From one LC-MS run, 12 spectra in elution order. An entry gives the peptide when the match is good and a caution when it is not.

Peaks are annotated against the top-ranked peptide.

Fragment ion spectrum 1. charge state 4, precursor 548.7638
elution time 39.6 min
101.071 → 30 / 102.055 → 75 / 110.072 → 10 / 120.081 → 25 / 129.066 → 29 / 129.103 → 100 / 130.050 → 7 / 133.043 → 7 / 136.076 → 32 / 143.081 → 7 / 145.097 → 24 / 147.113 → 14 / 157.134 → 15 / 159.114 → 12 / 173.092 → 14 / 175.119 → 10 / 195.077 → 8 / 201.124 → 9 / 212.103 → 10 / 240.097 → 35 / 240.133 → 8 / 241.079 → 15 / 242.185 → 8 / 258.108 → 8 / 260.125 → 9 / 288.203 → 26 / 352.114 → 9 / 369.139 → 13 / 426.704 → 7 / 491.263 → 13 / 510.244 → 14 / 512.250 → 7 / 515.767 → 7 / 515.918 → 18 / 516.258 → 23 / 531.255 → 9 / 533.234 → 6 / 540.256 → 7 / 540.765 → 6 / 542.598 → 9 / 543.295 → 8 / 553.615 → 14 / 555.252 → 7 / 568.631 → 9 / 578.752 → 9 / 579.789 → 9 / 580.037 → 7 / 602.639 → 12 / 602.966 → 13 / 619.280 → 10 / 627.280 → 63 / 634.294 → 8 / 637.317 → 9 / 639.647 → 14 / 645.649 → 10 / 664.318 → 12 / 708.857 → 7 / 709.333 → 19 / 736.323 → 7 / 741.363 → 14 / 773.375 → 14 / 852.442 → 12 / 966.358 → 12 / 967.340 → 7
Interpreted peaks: 147.11 is y1 +K; 741.36 is y7; 709.33 is y12^2; 773.38 is y13^2 +K; 515.92 is y13^3; 553.62 is y14^3 +L; 602.64 is y15^3 +F; 645.65 is y16^3 +E; 258.11 is b2 +EQ; 129.10 is y1-18; 173.09 is y3-17^2; 426.70 is y8-17^2; 555.25 is y10-17^2; 619.28 is y11-17^2; 240.10 is b2-18; 241.08 is b2-17; 369.14 is b3-18; 102.06 is a1; 101.07 is imm. Q; 110.07 is imm. H; 120.08 is imm. F; 136.08 is imm. Y
Ranking: {"EQEFLKYQQEQGGHQSQK": "good"}

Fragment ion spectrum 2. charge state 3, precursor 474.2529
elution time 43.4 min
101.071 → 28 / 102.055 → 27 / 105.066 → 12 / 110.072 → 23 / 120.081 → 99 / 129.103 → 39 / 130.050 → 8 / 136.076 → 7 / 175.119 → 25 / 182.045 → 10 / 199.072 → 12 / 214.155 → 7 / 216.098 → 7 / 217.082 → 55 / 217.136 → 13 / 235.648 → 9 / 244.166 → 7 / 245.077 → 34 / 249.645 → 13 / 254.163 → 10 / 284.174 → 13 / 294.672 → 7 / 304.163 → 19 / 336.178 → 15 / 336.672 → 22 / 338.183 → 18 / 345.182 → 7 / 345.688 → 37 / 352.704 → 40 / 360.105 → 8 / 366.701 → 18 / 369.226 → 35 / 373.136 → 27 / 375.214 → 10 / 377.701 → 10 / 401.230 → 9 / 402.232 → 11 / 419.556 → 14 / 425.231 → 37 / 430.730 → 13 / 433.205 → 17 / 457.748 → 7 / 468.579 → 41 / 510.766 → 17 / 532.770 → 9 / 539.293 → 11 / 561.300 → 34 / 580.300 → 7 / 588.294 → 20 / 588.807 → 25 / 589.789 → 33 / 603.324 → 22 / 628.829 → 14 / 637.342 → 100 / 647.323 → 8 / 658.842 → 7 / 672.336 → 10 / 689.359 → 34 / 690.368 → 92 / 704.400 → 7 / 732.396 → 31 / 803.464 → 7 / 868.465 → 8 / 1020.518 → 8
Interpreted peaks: 175.12 is y1 +R; 304.16 is y2 +E; 433.21 is y3 +E; 561.30 is y4 +K; 689.36 is y5 +Q; 345.18 is y5^2; 1020.52 is y8 +PPH; 510.77 is y8^2; 637.34 is y10^2 +PR; 425.23 is y10^3; 401.23 is b3 +FPR; 249.65 is b4^2 +P; 732.40 is b6 +PH; 366.70 is b6^2; 430.73 is b7^2 +Q; 672.34 is y5-17; 336.18 is y5-18^2; 336.67 is y5-17^2; 580.30 is y9-17^2; 628.83 is y10-17^2; 217.14 is a2; 704.40 is a6; 468.58 is parent-17^3; 254.16 is internal PR; 101.07 is imm. Q; 102.06 is imm. E; 110.07 is imm. H; 120.08 is imm. F
Ranking: {"FPRPPHQKEER": "firm"}

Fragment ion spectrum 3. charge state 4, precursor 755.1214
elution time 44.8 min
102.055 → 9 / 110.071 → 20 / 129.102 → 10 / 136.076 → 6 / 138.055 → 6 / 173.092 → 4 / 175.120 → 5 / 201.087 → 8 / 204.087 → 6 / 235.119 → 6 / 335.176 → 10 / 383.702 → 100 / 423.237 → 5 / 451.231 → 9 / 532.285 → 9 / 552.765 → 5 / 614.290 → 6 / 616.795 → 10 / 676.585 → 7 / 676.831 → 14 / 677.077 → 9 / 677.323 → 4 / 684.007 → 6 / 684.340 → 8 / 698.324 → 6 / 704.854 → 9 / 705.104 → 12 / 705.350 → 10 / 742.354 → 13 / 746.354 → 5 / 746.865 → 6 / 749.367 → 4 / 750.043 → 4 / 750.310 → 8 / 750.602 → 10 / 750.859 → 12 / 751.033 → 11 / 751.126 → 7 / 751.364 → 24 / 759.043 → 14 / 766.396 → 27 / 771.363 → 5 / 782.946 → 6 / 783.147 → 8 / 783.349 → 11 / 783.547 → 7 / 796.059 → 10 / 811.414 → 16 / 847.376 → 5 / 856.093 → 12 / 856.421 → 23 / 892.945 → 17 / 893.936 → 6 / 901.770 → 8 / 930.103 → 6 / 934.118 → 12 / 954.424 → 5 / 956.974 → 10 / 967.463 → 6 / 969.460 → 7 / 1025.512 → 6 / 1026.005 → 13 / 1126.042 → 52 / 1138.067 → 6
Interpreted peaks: 175.12 is y1 +R; 532.29 is y4 +QQT; 335.18 is y5^2 +H; 766.40 is y6 +P; 383.70 is y6^2; 811.41 is y13^2; 892.95 is y14^2 +Y; 956.97 is y15^2 +Q; 1025.51 is y16^2 +H; 684.01 is y16^3; 1138.07 is y18^2 +PQ; 759.04 is y18^3; 901.77 is y21^3 +HYQ; 704.85 is y22^4 +L; 201.09 is b2 +AE; 451.23 is b4 +LH; 614.29 is b5 +Y; 742.35 is b6 +Q; 967.46 is b8 +PQ; 552.77 is b9^2 +H; 616.80 is b10^2 +Q; 698.32 is b11^2 +Y; 1126.04 is b18^2; 751.03 is b18^3; 749.37 is y6-17; 173.09 is a2; 423.24 is a4; 235.12 is internal PH; 102.06 is imm. E; 110.07 is imm. H; 136.08 is imm. Y; 684.34 is y16^3 iso1; 705.10 is y22^4 iso1; 705.35 is y22^4 iso2; 751.36 is b18^3 iso1
Ranking: {"AELHYQPQHQYPLRYPNDPHQQTR as its M+1 isotope": "firm"}

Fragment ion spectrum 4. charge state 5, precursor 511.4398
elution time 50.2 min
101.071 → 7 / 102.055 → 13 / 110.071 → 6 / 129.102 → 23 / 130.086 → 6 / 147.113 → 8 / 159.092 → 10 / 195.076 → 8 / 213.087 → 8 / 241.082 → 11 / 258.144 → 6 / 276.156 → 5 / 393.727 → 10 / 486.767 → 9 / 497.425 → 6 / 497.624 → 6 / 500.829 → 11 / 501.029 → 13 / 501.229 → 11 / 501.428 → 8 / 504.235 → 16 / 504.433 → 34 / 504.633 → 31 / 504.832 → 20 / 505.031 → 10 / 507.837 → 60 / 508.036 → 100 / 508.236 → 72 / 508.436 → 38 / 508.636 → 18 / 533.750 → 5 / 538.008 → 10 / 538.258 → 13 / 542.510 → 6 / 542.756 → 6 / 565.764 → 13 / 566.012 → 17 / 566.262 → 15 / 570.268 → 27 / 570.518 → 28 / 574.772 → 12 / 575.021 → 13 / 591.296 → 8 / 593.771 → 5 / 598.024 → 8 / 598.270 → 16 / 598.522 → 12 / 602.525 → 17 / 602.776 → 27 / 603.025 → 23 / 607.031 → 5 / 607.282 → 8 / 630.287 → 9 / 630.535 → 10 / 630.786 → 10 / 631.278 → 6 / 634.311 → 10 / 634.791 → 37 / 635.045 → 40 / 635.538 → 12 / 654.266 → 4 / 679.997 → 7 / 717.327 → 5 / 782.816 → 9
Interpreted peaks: none
Ranking: no reliable match

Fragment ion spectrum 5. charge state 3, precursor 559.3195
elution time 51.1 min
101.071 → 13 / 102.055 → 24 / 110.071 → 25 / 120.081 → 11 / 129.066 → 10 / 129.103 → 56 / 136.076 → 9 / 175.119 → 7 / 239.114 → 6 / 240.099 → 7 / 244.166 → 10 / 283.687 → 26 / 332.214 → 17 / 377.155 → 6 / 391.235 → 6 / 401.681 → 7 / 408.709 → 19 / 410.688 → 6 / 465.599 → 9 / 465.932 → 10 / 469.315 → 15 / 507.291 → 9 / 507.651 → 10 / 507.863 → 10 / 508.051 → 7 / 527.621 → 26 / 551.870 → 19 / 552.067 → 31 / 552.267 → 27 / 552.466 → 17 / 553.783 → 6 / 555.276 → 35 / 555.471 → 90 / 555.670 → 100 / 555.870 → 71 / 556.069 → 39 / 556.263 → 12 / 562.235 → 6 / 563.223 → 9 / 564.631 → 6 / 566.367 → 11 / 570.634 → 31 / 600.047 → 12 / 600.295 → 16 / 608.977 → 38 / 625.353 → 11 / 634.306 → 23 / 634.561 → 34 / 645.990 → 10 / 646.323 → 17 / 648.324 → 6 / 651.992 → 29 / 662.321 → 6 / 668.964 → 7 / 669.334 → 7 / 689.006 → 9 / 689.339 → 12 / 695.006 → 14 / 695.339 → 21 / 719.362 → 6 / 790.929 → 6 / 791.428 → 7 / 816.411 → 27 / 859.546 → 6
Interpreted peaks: 648.32 is y6; 719.36 is y7 +A; 816.41 is y8 +P; 408.71 is y8^2; 469.32 is b5; 566.37 is b6 +P; 283.69 is b6^2; 332.21 is b7^2 +P; 859.55 is b9 +PV; 129.10 is y1-18; 102.06 is imm. E
Ranking: {"KAVAVPPPVPAAAEETK as its M+1 isotope": "fair"}

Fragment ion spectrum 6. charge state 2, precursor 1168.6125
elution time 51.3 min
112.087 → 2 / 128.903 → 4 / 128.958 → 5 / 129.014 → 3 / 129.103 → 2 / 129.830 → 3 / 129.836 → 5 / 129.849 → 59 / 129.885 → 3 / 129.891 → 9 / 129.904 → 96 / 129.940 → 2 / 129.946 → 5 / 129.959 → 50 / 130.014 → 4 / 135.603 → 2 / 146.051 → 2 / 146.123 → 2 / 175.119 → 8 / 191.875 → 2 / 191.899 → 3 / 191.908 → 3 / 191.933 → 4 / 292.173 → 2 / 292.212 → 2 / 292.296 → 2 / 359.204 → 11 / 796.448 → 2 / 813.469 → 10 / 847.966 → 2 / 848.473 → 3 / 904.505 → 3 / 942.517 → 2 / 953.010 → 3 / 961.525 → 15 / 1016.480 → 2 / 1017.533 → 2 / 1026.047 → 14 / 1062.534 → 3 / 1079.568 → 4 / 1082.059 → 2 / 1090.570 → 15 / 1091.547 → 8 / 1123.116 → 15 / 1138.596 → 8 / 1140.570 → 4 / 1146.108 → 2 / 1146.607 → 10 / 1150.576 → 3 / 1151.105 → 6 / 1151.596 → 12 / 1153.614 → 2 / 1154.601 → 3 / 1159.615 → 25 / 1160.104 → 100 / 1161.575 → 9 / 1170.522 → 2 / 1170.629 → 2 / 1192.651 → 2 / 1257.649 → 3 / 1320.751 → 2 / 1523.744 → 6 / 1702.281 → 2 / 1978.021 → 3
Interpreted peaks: 175.12 is y1 +R; 359.20 is y3 +PS; 813.47 is y7; 942.52 is y8 +E; 1079.57 is y9 +H; 1192.65 is y10 +L; 1320.75 is y11 +K; 847.97 is y14^2 +C[Carbamidomethyl]TL; 904.51 is y15^2 +I; 961.53 is y16^2 +N; 1026.05 is y17^2 +E; 1090.57 is y18^2 +E; 1016.48 is b9; 1257.65 is b11 +KL; 1523.74 is b13 +HE; 1978.02 is b17; 796.45 is y7-17; 1062.53 is y9-17; 953.01 is y16-17^2; 1017.53 is y17-17^2; 1082.06 is y18-17^2; 129.10 is a2; 1159.62 is parent-18^2; 1160.10 is parent-17^2; 112.09 is imm. R-17; 848.47 is y14^2 iso1
Ranking: {"GVEENIC[Carbamidomethyl]TLKLHENIARPSR": "firm"}

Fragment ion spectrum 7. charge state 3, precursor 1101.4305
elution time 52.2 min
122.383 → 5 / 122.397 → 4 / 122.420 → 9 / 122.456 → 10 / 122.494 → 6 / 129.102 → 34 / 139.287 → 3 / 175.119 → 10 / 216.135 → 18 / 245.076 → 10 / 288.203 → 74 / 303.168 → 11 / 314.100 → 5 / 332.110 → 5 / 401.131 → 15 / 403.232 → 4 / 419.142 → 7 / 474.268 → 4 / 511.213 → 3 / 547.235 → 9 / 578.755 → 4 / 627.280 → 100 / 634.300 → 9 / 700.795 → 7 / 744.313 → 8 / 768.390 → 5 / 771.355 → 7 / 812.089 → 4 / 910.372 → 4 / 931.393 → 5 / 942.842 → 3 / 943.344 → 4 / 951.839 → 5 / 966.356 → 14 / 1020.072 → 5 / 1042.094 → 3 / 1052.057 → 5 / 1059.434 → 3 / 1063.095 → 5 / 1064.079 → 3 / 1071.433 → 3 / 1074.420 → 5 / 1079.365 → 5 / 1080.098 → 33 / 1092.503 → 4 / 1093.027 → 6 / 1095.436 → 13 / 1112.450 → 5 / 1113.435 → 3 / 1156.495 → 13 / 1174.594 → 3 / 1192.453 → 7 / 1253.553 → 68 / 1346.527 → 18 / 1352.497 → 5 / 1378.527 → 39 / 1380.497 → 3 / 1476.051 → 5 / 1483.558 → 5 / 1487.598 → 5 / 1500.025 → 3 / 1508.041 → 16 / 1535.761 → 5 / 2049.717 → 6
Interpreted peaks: 175.12 is y1 +R; 288.20 is y2 +I; 403.23 is y3 +D; 474.27 is y4 +A; 634.30 is y5 +C[Carbamidomethyl]; 771.36 is y6 +H; 931.39 is y7 +C[Carbamidomethyl]; 1059.43 is y8 +Q; 1156.50 is y9 +P; 578.76 is y9^2; 1253.55 is y10 +P; 627.28 is y10^2; 700.80 is y11^2 +M[Oxidation]; 1487.60 is y12 +S; 744.31 is y12^2; 910.37 is y15^2 +C[Carbamidomethyl]TA; 1112.45 is y18^2 +LC[Carbamidomethyl]M; 1378.53 is y22^2; 1020.07 is y25^3 +SSK; 245.08 is b2 +DE; 332.11 is b3 +S; 419.14 is b4 +S; 547.24 is b5 +K; 1079.37 is b9; 1192.45 is b10 +L; 1352.50 is b11 +C[Carbamidomethyl]; 951.84 is b16^2; 2049.72 is b17 +M[Oxidation]; 1508.04 is b25^2; 1346.53 is y22-64^2; 314.10 is b3-18; 401.13 is b4-18; 942.84 is b16-18^2; 943.34 is b16-17^2; 1080.10 is parent-64^3; 1095.44 is parent-18^3; 216.14 is internal SK; 303.17 is internal SSK
Ranking: {"DESSKPC[Carbamidomethyl]C[Carbamidomethyl]DLC[Carbamidomethyl]MC[Carbamidomethyl]TASM[Oxidation]PPQC[Carbamidomethyl]HC[Carbamidomethyl]ADIR": "firm"}

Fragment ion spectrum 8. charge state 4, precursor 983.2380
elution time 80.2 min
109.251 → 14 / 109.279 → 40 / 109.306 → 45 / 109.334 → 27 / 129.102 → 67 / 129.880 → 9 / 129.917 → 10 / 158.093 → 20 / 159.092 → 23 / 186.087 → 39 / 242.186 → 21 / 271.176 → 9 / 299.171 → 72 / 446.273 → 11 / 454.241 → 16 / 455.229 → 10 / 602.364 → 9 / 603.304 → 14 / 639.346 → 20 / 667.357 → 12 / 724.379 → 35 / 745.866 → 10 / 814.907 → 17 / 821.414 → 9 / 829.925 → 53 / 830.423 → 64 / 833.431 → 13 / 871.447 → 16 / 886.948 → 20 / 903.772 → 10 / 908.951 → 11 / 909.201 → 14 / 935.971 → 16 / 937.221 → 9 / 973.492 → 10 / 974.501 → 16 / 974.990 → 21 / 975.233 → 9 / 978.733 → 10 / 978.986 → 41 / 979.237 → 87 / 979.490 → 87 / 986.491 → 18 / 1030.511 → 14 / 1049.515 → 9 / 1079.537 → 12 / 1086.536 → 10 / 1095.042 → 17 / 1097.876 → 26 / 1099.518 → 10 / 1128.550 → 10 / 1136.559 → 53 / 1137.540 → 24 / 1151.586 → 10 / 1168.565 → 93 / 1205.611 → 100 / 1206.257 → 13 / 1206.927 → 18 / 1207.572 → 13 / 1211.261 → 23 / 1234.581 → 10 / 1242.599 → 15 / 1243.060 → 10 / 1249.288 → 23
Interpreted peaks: 446.27 is y4; 602.36 is y6 +GV; 833.43 is y8 +C[Carbamidomethyl]A; 1205.61 is y11 +PFQ; 603.30 is y11^2; 667.36 is y12^2 +K; 724.38 is y13^2 +N; 829.93 is y15^2 +PN; 886.95 is y16^2 +N; 1030.51 is y18^2 +TW; 1095.04 is y19^2 +E; 1097.88 is y29^3; 1168.57 is y31^3 +PD; 1211.26 is y32^3 +K; 186.09 is b2 +NA; 299.17 is b3 +L; 639.35 is b6 +KPD; 814.91 is b15^2; 871.45 is b16^2 +I; 935.97 is b17^2 +E; 986.49 is b18^2 +T; 1079.54 is b19^2 +W; 1136.56 is b20^2 +N; 821.41 is y15-17^2; 158.09 is a2; 271.18 is a3; 978.73 is parent-18^4; 978.99 is parent-17^4; 242.19 is internal LK; 454.24 is internal PNNK; 159.09 is imm. W; 830.42 is y15^2 iso1; 979.24 is parent-17^4 iso1; 979.49 is parent-17^4 iso2
Ranking: {"NALKPDNRIESEGGFIETWNPNNKPFQC[Carbamidomethyl]AGVALSR": "firm"}

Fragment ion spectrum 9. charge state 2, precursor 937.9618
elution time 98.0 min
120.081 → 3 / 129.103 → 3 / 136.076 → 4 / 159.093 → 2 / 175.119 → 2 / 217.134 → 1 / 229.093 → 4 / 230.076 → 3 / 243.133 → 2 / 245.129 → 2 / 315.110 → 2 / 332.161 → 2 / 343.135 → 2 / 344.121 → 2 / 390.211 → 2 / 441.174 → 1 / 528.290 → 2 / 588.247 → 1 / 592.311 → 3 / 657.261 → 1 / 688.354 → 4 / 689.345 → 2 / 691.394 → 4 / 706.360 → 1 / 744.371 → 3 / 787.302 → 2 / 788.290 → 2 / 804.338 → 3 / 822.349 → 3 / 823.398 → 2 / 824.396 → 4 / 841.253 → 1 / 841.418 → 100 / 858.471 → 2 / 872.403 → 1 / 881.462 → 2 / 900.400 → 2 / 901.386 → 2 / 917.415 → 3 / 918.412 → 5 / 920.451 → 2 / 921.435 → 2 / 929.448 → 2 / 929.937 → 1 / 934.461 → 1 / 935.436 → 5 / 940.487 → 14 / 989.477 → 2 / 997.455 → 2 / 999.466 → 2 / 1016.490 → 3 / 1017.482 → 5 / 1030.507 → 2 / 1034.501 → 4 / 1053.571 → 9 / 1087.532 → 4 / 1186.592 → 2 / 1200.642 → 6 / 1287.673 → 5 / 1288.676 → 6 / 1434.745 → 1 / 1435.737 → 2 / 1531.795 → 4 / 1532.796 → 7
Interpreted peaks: 175.12 is y1 +R; 390.21 is y3 +SQ; 744.37 is y6 +PQE; 841.42 is y7 +P; 940.49 is y8 +V; 1053.57 is y9 +L; 1200.64 is y10 +F; 1287.67 is y11 +S; 1434.75 is y12 +F; 1531.80 is y13 +P; 229.09 is b2 +NN; 344.12 is b3 +N[Deamidated]; 441.17 is b4 +P; 588.25 is b5 +F; 822.35 is b7 +SF; 935.44 is b8 +L; 1034.50 is b9 +V; 824.40 is y7-17; 592.31 is y10-17^2; 657.26 is b6-18; 804.34 is b7-18; 917.42 is b8-18; 1016.49 is b9-18; 929.45 is parent-17^2; 217.13 is internal PF-28; 230.08 is internal NN[Deamidated]; 245.13 is internal PF; 332.16 is internal PFS; 120.08 is imm. F; 1288.68 is y11 iso1; 1435.74 is y12 iso1
Ranking: {"NNN[Deamidated]PFSFLVPPQESQR": "speculative", "N[Deamidated]NNPFSFLVPPQESQR": "speculative", "NN[Deamidated]NPFSFLVPPQESQR": "speculative"}

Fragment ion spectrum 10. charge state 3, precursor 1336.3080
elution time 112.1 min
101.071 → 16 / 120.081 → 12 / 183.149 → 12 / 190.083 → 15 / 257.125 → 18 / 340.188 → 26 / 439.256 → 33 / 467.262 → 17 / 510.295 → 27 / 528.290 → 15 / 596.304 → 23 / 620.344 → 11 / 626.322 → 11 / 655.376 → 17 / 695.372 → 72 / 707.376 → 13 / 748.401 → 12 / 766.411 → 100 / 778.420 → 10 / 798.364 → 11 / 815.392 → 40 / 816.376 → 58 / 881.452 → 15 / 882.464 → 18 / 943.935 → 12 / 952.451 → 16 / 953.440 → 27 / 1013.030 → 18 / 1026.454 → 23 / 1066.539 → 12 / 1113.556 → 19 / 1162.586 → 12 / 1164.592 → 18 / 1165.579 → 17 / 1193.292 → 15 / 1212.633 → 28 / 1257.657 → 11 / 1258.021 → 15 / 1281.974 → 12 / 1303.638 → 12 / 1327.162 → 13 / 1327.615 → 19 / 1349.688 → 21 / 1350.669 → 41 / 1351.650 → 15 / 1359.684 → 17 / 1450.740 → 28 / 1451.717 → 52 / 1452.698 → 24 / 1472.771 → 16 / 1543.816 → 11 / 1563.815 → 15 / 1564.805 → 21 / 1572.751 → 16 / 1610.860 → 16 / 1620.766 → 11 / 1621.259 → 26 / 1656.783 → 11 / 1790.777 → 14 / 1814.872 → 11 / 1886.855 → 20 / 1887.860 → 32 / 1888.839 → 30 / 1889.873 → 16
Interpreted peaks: 190.08 is y2 +NG; 815.39 is y9; 952.45 is y10 +H; 1164.59 is y12 +VL; 1350.67 is y14 +GQ[Deamidated]; 1451.72 is y15 +T; 1564.81 is y16 +I; 1814.87 is y18 +SY; 1621.26 is y30^2; 1656.78 is y31^2 +A; 257.13 is b3 +AGQ; 467.26 is b5 +PI; 596.30 is b6 +E; 695.37 is b7 +V; 766.41 is b8 +A; 1113.56 is b11 +PSY; 1212.63 is b12 +V; 1359.68 is b13 +F; 1472.77 is b14 +L; 1543.82 is b15 +A; 798.36 is y9-17; 748.40 is b8-18; 101.07 is a2; 340.19 is internal PIE; 439.26 is internal PIEV; 510.30 is internal PIEVA; 707.38 is internal PSYVFL; 120.08 is imm. F
Ranking: {"AGQPIEVAPSYVFLAC[Carbamidomethyl]NQC[Carbamidomethyl]SSYITGQ[Deamidated]VLHPN[Deamidated]GGTVVNG": "tentative", "AGQPIEVAPSYVFLAC[Carbamidomethyl]NQC[Carbamidomethyl]SSYITGQVLHPN[Deamidated]GGTVVN[Deamidated]G": "speculative"}

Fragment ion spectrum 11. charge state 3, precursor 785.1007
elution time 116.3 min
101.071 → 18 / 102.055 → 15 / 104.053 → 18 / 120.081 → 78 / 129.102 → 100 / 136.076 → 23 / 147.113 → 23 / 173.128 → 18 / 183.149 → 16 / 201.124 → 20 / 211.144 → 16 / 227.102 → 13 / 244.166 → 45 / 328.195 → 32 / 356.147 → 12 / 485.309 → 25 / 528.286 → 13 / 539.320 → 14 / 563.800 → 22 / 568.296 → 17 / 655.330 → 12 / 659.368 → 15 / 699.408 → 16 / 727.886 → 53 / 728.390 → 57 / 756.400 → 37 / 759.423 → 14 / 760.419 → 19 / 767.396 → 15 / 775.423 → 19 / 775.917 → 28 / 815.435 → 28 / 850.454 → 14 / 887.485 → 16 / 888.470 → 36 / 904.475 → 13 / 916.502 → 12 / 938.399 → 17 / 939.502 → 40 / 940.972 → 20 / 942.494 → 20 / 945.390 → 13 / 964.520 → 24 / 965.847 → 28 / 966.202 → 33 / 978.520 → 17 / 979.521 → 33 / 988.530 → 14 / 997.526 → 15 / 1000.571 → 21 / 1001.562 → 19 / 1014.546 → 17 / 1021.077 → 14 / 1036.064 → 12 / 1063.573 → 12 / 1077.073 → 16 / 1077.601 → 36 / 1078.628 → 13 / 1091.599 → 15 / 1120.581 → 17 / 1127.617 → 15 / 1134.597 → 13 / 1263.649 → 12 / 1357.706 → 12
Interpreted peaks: 147.11 is y1 +K; 485.31 is y4 +PLQ; 699.41 is y6 +VD; 1014.55 is y9 +DSL; 528.29 is b10^2; 563.80 is b11^2 +A; 129.10 is y1-18; 997.53 is y9-17; 101.07 is imm. Q
Ranking: {"LADKC[Carbamidomethyl]PSAVLAVLDSLVDPLQK as its M+1 isotope": "fair"}

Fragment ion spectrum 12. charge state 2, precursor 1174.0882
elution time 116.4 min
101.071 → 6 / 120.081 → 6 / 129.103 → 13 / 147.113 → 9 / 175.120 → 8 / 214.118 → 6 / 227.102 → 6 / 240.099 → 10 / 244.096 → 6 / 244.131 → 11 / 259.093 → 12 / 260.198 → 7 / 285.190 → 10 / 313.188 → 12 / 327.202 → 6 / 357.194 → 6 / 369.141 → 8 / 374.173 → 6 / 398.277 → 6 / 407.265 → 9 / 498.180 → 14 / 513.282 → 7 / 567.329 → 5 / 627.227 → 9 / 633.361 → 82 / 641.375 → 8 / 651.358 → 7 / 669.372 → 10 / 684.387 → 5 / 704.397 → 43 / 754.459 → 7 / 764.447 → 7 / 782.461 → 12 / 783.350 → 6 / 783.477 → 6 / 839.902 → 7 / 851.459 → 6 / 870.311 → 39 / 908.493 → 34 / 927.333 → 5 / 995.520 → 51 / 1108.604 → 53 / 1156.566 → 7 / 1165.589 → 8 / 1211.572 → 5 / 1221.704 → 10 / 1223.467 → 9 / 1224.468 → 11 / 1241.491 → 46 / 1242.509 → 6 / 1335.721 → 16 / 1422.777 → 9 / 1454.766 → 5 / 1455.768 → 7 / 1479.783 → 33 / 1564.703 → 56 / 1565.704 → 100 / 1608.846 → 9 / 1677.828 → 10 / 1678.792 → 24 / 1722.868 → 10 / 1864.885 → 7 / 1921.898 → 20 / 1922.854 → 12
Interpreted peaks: 175.12 is y1 +R; 1565.70 is y13; 783.35 is y13^2; 1678.79 is y14 +L; 839.90 is y14^2; 1864.89 is y15 +W; 1921.90 is y16 +G; 214.12 is b3 +GVG; 313.19 is b4 +V; 669.37 is b7 +IGW; 782.46 is b8 +L; 651.36 is b7-18; 764.45 is b8-18; 129.10 is a2; 327.20 is internal GVIG; 357.19 is internal IGW
Ranking: {"GVGVIGWLPEQ[Deamidated]METAEETLMR": "tentative", "GVGVIGWLPEQMETAEETLMR as its M+1 isotope": "speculative"}

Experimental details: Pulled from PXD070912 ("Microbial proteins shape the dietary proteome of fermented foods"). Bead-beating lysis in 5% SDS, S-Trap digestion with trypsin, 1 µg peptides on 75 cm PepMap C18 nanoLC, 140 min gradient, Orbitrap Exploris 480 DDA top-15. Conditions of this sample: material: tempeh; extract: SDS lysate, S-Trap tryptic peptides. Enzyme used for proteolysis: trypsin. The mass spectrometer used was Orbitrap Exploris 480, with HCD as the fragmentation method.